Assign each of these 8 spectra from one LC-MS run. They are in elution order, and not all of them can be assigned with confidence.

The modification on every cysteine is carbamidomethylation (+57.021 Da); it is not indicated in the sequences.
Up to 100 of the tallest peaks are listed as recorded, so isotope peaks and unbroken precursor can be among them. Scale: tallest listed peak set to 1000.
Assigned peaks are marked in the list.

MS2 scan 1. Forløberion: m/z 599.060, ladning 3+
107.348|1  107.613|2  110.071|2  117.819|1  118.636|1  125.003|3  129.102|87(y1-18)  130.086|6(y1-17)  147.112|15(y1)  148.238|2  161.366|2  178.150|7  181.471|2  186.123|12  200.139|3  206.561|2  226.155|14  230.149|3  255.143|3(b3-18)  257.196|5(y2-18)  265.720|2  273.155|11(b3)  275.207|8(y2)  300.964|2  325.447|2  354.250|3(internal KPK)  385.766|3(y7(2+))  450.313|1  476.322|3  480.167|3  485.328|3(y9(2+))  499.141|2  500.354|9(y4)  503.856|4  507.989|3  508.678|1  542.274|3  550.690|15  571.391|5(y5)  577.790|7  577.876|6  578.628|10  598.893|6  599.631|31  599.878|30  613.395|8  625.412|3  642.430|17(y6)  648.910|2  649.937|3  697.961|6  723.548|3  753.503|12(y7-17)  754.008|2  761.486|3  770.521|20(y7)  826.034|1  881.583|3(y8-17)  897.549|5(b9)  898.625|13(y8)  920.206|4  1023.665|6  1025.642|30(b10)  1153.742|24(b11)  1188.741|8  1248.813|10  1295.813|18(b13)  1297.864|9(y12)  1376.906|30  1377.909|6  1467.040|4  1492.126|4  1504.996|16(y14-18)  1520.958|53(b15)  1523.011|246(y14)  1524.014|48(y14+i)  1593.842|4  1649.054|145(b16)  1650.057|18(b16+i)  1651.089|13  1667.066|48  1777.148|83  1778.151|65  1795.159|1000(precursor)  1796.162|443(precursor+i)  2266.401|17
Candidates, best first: {"SGKPKVTKAKKAAPKKK": "98%"}

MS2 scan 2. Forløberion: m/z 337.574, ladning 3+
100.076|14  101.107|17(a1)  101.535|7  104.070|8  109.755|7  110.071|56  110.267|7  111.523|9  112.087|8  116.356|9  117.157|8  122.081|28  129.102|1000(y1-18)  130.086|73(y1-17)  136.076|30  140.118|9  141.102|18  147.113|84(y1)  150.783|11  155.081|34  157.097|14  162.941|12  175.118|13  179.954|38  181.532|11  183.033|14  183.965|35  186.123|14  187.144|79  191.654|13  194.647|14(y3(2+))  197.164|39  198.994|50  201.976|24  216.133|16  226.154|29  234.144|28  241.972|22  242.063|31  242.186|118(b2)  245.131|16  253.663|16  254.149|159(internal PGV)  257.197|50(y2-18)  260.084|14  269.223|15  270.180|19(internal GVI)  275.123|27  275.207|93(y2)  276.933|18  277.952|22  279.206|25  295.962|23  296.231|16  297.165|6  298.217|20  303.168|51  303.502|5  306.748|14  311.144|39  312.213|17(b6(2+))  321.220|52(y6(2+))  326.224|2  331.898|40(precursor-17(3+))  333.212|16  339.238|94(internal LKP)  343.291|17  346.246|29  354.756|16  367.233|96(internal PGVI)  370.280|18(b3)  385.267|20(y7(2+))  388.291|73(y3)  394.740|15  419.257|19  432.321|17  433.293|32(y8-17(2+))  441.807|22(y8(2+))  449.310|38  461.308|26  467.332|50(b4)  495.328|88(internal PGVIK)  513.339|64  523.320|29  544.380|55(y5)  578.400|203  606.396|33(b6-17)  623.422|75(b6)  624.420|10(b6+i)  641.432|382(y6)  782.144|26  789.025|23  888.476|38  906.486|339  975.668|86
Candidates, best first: {"KLKPGVIKK": "99%"}

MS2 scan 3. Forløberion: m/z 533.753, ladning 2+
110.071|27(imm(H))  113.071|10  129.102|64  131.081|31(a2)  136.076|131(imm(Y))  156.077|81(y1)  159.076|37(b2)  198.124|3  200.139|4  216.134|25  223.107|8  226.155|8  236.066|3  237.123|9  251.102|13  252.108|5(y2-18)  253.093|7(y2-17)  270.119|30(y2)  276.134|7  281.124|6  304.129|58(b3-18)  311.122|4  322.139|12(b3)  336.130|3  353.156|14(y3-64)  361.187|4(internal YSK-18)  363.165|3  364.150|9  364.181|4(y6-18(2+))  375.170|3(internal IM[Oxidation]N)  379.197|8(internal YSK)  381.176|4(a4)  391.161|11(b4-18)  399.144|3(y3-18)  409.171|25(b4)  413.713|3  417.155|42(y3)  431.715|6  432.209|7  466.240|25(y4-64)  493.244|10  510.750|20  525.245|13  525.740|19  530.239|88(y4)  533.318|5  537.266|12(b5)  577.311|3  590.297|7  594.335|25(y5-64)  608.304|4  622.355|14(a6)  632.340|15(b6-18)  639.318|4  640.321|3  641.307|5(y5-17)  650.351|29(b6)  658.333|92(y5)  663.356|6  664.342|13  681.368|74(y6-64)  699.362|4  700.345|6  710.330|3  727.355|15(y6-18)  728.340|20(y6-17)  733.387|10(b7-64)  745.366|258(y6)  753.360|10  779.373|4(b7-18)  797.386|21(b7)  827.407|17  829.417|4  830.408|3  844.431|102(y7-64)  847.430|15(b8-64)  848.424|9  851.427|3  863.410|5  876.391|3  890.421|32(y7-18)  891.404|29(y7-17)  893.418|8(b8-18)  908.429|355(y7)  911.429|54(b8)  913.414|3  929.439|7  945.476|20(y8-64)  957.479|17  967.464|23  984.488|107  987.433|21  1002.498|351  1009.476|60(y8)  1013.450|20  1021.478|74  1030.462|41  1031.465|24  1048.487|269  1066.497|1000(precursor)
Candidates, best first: {"GTYSKIM[Oxidation]NH": "99%"}

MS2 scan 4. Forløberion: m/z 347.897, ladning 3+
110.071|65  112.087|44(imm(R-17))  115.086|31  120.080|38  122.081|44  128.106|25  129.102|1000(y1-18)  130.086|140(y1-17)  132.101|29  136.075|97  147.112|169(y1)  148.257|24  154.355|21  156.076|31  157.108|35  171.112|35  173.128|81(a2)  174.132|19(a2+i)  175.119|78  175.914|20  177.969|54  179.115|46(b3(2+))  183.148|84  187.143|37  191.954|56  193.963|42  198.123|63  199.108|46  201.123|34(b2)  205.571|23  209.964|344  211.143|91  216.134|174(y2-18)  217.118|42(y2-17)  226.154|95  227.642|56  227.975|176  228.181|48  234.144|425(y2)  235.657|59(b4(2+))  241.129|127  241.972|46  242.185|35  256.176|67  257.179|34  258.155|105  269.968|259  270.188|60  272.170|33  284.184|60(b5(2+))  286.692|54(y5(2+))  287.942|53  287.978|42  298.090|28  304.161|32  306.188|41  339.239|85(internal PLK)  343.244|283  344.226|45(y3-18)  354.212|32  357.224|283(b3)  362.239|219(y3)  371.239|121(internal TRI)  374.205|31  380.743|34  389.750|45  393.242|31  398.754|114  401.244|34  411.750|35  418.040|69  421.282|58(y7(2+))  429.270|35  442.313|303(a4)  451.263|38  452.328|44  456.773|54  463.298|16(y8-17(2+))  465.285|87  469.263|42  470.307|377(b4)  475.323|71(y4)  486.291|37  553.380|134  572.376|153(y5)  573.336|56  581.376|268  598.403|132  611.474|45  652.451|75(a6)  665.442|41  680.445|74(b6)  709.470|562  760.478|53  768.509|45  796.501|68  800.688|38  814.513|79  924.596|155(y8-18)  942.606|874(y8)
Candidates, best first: {"VTRIPLKSK": "99%"}

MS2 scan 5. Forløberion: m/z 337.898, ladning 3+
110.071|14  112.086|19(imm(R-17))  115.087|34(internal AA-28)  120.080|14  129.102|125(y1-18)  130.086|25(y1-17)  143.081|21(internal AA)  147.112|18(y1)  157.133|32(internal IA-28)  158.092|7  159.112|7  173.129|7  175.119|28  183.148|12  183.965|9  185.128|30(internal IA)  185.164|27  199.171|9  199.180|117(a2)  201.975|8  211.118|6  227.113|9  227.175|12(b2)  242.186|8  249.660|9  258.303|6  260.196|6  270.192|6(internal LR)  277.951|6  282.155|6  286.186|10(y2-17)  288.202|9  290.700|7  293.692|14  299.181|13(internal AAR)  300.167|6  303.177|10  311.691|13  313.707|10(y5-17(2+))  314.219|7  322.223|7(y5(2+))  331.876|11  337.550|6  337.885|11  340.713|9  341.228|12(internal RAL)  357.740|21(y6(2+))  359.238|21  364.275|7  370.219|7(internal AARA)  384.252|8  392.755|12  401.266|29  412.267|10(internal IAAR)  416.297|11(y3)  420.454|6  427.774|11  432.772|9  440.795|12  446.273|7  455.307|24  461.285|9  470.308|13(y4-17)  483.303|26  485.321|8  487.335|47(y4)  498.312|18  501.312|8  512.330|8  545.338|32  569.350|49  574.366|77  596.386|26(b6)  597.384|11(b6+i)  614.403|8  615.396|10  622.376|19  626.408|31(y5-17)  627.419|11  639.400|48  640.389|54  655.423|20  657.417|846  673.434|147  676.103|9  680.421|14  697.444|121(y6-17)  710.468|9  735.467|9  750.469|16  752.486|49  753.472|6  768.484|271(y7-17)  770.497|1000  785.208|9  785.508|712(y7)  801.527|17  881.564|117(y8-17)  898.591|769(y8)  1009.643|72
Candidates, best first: {"IIAARALRK": "98%"}

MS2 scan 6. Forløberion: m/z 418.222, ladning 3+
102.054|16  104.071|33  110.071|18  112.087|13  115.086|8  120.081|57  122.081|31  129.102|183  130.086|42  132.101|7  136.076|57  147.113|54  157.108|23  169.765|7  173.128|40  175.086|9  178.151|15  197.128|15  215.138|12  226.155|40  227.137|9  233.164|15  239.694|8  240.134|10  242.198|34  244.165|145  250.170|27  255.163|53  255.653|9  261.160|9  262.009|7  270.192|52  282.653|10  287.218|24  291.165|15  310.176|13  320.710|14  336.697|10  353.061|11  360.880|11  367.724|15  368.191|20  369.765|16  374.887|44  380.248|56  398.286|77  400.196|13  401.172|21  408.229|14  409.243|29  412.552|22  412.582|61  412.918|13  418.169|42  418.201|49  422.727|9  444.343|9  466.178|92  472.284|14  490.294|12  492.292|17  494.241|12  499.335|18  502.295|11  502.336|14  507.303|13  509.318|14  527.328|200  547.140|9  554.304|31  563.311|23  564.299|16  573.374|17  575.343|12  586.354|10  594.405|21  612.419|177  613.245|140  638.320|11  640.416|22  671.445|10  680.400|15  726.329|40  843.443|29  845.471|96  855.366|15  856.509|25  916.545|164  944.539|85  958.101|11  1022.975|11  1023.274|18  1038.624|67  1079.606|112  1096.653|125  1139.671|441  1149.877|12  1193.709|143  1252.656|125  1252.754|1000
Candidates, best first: no confident match

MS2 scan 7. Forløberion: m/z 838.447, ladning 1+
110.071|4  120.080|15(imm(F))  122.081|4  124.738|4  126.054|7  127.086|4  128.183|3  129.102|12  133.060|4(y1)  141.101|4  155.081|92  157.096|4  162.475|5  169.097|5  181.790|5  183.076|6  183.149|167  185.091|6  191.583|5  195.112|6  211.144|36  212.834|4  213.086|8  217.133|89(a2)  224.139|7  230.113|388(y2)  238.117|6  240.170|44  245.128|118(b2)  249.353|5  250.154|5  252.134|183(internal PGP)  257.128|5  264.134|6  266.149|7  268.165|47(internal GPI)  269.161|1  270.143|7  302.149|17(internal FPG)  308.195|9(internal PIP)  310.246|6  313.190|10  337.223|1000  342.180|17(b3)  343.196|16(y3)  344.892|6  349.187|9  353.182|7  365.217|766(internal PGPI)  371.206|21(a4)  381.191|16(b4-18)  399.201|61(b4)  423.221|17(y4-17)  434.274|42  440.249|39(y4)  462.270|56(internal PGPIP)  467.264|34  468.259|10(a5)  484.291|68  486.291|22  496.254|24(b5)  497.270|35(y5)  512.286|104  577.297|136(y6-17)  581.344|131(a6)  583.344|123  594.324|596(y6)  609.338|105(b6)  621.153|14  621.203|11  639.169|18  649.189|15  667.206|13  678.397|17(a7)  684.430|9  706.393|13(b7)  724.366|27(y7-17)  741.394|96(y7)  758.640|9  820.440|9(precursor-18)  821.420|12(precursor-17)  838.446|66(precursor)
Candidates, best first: {"PFPGPIPN": "98%"}

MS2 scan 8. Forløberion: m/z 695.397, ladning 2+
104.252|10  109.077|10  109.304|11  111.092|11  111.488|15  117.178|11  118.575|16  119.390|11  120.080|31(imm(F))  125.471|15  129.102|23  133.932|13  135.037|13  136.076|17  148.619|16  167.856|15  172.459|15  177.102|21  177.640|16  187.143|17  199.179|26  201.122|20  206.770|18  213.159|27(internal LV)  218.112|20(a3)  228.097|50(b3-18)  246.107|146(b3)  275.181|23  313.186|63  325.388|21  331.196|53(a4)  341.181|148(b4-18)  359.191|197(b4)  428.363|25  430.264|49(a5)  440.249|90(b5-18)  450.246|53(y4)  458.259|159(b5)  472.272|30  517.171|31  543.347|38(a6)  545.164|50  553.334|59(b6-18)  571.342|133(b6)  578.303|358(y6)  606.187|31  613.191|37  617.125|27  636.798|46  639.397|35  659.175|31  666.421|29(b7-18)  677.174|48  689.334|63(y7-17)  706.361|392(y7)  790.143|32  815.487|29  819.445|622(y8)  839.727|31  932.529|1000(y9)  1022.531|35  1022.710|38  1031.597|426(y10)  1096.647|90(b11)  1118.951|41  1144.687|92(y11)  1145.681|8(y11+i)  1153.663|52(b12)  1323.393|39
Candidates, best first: {"SGTLVLLQGARGFA": "99%"}

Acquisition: The biological material was derived from Homo sapiens. No protease step here; the peptides were measured undigested. Acquisition was done on Orbitrap Fusion Lumos.